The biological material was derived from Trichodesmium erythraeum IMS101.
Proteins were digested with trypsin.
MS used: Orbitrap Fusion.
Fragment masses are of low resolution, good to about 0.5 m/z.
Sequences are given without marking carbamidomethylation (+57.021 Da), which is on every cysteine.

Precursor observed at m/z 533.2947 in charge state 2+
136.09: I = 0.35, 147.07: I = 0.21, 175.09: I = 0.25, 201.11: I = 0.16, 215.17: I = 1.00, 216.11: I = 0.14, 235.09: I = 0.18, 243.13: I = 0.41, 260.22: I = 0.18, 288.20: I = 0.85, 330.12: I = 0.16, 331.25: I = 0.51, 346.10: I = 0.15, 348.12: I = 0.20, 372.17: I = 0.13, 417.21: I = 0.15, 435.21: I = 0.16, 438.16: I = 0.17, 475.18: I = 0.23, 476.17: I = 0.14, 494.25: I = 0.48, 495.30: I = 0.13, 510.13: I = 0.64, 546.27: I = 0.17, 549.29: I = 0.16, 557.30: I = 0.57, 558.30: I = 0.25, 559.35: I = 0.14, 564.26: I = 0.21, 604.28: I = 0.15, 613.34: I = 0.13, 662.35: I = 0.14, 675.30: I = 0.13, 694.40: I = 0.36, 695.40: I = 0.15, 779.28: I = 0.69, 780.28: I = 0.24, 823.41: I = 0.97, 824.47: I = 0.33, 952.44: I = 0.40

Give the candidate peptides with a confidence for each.
LEESIYALK
Match probability: 99%
Other candidates: none close

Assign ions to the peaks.
136.09,imm Y
147.07,y(1)
215.17,a(2)
243.13,b(2)
260.22,y(2)
331.25,y(3)
372.17,b(3)
494.25,y(4)
495.30,y(4) M+1
694.40,y(6)
695.40,y(6) M+1
823.41,y(7)
824.47,y(7) M+1
952.44,y(8)